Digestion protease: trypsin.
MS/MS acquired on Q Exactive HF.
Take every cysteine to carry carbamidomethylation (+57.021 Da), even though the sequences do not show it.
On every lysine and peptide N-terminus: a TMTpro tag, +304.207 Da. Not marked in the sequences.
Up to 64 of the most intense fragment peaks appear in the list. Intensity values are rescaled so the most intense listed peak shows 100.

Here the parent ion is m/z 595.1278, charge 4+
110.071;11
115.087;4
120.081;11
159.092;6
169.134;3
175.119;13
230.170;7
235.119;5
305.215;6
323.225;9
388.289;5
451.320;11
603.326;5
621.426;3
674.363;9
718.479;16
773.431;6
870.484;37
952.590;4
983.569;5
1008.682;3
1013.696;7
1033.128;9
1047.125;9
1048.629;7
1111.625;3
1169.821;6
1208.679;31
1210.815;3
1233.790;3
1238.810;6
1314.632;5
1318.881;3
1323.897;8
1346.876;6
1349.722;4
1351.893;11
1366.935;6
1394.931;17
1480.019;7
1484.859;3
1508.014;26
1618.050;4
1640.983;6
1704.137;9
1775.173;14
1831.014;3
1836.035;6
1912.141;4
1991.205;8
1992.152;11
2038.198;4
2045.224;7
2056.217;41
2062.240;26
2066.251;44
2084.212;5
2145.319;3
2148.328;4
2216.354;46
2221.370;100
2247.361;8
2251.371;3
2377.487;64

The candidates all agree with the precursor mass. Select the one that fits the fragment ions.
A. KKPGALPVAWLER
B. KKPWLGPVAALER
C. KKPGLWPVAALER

Answer A: KKPGALPVAWLER.

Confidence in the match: almost certain
Interpreted peaks:
159.092: immonium W
175.119: y1
305.215: whole tag
603.326: y4
674.363: y5
773.431: y6
870.484: y7
983.569: y8
1111.625: y10
1169.821: b2
1208.679: y11
1323.897: b4
1366.935: a5
1394.931: b5
1480.019: a6
1508.014: b6
1640.983: y12
1704.137: b8
1775.173: b9
2377.487: precursor